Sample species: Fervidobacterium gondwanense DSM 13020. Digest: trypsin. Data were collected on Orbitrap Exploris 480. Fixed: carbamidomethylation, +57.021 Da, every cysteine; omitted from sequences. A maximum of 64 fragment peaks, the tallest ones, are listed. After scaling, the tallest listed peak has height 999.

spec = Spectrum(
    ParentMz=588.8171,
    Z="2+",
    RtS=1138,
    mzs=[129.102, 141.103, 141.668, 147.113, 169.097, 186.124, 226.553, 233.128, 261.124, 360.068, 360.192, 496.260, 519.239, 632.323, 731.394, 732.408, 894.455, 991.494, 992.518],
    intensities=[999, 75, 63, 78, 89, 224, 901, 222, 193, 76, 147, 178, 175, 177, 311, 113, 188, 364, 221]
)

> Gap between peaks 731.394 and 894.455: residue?
The distance between the peaks is 163.061, which fits the residue mass of tyrosine (Y), 163.063.

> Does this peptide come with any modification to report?
No, none.

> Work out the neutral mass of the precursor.
Applying (m/z − 1.00728) × 2 yields 1175.620 Da.

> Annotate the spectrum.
{"y_1": 147.113, "y_4": 519.239, "y_5": 632.323, "y_6": 731.394, "y_7": 894.455, "y_8 2+": 496.260, "b_2": 186.124, "y_1-H2O": 129.102, "b_2-NH3": 169.097, "internal-PYV": 360.192}

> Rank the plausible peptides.
1) GKPYVIDQEK 99%

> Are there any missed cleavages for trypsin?
No missed cleavages.

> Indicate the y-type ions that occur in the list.
y1, y4, y5, y6, y7 and y8.